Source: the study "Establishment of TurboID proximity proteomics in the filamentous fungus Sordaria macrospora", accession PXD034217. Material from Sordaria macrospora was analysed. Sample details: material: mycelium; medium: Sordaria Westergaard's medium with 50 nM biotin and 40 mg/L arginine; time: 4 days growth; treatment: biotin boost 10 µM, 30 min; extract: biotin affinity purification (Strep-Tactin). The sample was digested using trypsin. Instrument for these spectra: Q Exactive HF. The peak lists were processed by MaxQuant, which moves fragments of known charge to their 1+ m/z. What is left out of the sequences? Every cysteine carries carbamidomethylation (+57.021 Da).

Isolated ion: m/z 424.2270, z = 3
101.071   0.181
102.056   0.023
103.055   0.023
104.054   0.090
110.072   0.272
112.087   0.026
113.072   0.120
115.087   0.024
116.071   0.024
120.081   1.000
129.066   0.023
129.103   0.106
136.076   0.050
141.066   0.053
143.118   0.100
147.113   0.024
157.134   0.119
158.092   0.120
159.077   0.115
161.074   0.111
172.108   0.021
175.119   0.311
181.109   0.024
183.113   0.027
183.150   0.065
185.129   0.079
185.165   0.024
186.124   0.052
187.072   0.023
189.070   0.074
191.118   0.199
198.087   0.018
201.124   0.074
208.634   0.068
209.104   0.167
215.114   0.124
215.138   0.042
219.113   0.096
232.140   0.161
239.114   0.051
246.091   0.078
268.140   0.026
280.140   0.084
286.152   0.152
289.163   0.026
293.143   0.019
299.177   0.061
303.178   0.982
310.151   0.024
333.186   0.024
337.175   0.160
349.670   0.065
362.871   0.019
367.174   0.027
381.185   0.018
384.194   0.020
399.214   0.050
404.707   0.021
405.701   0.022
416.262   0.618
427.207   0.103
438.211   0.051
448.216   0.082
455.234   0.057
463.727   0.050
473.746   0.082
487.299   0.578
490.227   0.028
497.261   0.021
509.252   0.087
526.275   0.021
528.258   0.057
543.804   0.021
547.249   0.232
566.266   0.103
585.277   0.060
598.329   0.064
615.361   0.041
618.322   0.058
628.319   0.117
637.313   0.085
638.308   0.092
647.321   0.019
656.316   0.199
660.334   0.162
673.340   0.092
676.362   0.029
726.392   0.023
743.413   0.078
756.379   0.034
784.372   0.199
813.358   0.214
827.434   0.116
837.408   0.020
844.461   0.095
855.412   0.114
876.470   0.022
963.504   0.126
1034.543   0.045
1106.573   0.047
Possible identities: {"FAAHTGAQAIAGR": "almost certain"}
PTMs: none
Molecular formula: C55H87N19O16
Theoretical neutral mass: 1269.6578 Da
Precursor mass error: +1.1 ppm
Intensity explained: 70%
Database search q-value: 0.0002
Source protein: Small ribosomal subunit protein uS2 (RPS0, A0A8S8ZKC6)
Residues: 92-104
Protein's organism: Sordaria macrospora
Measured neutral mass: 1269.659 Da
Annotation: 101.071 [imm Q] | 110.072 [imm H] | 112.087 [imm R-NH3] | 120.081 [imm F] | 129.066 [int GA] | 141.066 [int TG-H2O] | 157.134 [int AI-CO] | 158.092 [y(1)-NH3] | 159.077 [int TG] | 175.119 [y(1)] | 181.109 [int AH-CO] | 185.129 [int AI] | 191.118 [a(2)] | 208.634 [y(4)++] | 209.104 [int AH] | 215.114 [y(2)-NH3] | 219.113 [b(2)] | 232.140 [y(2)] | 239.114 [int HT] | 280.140 [int AAH] | 286.152 [y(3)-NH3] | 293.143 [b(6)++] | 303.178 [y(3)] | 310.151 [int AHT] | 367.174 [int AHTG] | 399.214 [a(4)] | 416.262 [y(4)] | 427.207 [b(4)] | 487.299 [y(5)] | 528.258 [b(5)] | 585.277 [b(6)] | 598.329 [y(6)-NH3] | 615.361 [y(6)] | 628.319 [a(7)] | 638.308 [b(7)-H2O] | 656.316 [b(7)] | 726.392 [y(8)-NH3] | 743.413 [y(8)] | 756.379 [a(8)] | 784.372 [b(8)] | 827.434 [y(9)-NH3] | 837.408 [b(9)-H2O] | 844.461 [y(9)] | 855.412 [b(9)] | 963.504 [y(10)-H2O] | 1034.543 [y(11)-H2O] | 1106.573 [y(12)-NH3]